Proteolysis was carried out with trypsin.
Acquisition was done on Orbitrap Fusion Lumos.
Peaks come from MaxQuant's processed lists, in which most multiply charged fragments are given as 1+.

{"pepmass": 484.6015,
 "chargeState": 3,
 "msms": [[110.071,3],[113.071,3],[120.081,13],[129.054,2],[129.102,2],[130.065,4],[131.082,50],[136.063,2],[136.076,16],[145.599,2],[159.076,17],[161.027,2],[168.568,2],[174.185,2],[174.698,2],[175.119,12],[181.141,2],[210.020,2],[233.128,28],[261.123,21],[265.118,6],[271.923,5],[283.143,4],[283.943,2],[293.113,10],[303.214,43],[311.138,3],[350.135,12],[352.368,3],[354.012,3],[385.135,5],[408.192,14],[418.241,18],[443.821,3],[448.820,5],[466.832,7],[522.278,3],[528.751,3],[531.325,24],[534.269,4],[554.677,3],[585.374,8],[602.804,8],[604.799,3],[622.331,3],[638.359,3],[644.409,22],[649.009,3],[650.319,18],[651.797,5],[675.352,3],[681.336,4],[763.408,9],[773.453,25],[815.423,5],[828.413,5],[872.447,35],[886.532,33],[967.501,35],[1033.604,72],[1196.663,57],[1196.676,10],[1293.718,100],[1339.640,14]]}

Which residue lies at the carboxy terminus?
The residue is arginine (R).

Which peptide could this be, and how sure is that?
SAPYFLEILDKR [99%]

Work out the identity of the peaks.
| m/z | ion |
|---|---|
| 1293.718 | y10 |
| 1033.604 | y8 |
| 1196.663 | y9 |
| 131.082 | a2 |
| 303.214 | y2 |
| 886.532 | y7 |
| 233.128 | PY-CO internal |
| 773.453 | y6 |
| 531.325 | y4 |
| 644.409 | y5 |
| 261.123 | PY internal |
| 418.241 | y3 |
| 650.319 | PYFLE internal |
| 159.076 | b2 |
| 136.076 | imm Y |
| 408.192 | PYF internal |
| 120.081 | imm F |
| 175.119 | y1 |
| 283.143 | YF-CO internal |
| 638.359 | y10-H2O^2 |
| 311.138 | YF internal |

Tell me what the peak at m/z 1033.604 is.
m/z 1033.604 is y8: the last 8 residues (FLEILDKR), charge 1+.

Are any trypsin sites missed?
1, located after K11.

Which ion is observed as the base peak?
The peak at m/z 1293.718 is the ion y10, which here means the last 10 residues (PYFLEILDKR), charge 1+.